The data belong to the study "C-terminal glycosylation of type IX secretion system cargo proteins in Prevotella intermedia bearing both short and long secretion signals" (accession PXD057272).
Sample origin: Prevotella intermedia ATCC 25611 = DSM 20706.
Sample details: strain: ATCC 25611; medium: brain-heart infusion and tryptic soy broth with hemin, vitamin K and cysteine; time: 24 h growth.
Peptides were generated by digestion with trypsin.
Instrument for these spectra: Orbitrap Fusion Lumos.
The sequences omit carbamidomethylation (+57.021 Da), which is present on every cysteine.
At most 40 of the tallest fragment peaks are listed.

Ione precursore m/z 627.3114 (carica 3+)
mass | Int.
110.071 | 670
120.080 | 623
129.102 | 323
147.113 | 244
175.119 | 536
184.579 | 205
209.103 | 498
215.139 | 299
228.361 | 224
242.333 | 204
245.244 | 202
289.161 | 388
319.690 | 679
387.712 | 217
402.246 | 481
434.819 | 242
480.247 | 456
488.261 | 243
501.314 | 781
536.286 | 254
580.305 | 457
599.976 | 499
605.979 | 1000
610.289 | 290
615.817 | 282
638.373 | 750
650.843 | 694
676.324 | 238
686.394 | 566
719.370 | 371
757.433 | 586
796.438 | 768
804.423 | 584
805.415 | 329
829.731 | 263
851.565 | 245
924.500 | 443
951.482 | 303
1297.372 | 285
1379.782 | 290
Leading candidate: [Gln->pyro-Glu]-QM[Oxidation]LAHAASFQGTHVINR
Posterior probability: 0.99
PTMs: cyclisation to pyroglutamate on the N-terminus and oxidation on M2; Explained intensity: 53%; Order not shown by the fragments: Q1-A4, A6-S8, G11-T12
Matched peaks:
| m/z | ion |
|---|---|
| 110.071 | Imm-H |
| 120.080 | Imm-F |
| 175.119 | y1 |
| 209.103 | int AH |
| 289.161 | y2 |
| 319.690 | y5++ |
| 402.246 | y3 |
| 501.314 | y4 |
| 536.286 | y9++ |
| 605.979 | precursor-CH4SO+++ |
| 638.373 | y5 |
| 650.843 | y12++ |
| 719.370 | y13++ |
| 796.438 | y7 |
| 924.500 | y8 |